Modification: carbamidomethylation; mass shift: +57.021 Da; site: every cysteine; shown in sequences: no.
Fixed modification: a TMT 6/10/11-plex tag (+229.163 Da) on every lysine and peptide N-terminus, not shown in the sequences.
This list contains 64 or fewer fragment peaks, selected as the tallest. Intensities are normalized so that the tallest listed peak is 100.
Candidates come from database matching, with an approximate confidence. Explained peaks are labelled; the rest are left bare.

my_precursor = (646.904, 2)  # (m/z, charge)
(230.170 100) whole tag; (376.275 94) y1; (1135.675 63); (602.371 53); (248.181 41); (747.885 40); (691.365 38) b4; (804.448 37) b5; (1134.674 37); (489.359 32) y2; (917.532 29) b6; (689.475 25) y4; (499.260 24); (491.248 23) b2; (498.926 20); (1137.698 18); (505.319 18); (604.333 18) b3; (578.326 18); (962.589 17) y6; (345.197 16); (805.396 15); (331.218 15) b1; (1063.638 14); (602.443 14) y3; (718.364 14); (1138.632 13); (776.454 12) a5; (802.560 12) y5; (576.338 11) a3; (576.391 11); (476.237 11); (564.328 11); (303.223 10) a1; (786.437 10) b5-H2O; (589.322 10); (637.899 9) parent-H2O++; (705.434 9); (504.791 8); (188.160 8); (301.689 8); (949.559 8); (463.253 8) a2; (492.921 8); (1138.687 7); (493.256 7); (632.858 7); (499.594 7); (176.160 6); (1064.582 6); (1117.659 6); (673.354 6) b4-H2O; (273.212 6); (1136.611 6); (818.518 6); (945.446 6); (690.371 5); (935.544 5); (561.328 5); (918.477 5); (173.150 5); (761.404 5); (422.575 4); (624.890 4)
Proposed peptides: {"TCLSLIK": "99%"}
Modified residues: only the fixed ones; Elemental formula: C52[13C]8H107N11[15N]2O15S; Theoretical neutral mass: 1291.7939 Da; Intensity explained: 46%; Backbone bonds with an ion: 6 of 6; From protein: Tetraspanin-8 (Tspan8, Q8R3G9); Location: 191-197; Species: Mus musculus; Precursor neutral mass: 1291.793 Da

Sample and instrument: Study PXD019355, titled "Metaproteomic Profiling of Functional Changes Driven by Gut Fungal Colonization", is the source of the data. The biological material was derived from Mus musculus. Jejunal tissue lysed by bead-beating, trypsin digested, TMT 6-plex labelled, C18 nanoLC 120 min gradient, Orbitrap Fusion Lumos with MS2 and MS3 (SPS) acquisition. Sample details: material: jejunal tissue. The protease here was trypsin. Acquisition details: instrument Orbitrap Fusion Lumos, fragmentation HCD.